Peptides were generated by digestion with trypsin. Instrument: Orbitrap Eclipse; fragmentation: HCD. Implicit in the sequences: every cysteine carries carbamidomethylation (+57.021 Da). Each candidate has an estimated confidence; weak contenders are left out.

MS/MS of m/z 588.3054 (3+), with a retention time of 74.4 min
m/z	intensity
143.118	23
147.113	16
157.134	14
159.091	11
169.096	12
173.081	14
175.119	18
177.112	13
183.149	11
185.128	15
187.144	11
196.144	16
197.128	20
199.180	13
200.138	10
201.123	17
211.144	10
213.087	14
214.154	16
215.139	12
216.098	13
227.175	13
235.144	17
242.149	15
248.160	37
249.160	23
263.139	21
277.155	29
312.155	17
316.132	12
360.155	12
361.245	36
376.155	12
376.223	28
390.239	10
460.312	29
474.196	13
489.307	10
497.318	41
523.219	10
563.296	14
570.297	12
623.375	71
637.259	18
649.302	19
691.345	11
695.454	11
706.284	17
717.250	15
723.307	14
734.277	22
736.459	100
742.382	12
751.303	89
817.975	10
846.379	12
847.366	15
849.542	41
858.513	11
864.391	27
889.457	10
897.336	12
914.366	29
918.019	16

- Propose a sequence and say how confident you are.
  YPDFNNYLIYVLTK (almost certain, 99%)

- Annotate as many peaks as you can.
  147.113 y1, 248.160 y2, 361.245 y3, 460.312 y4, 623.375 y5, 736.459 y6, 849.542 y7, 523.219 b4, 637.259 b5, 751.303 b6, 914.366 b7, 734.277 b6-NH3, 897.336 b7-NH3, 723.307 a6, 187.144 internal LT-CO, 197.128 internal LT-H2O, 199.180 internal LI-CO, 213.087 internal PD, 215.139 internal LT, 227.175 internal LI, 235.144 internal YV-CO, 249.160 internal YL-CO, 263.139 internal YV, 277.155 internal YL, 360.155 internal PDF, 376.223 internal IYV, 390.239 internal YLI, 474.196 internal PDFN, 489.307 internal LIYV

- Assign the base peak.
  Peak m/z 736.459 -> y6: the last 6 residues (IYVLTK), charge 1+.

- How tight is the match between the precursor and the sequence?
  Calc. m/z 588.3065, error -1.9 ppm.

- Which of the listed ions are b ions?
  b4, b5, b6 and b7.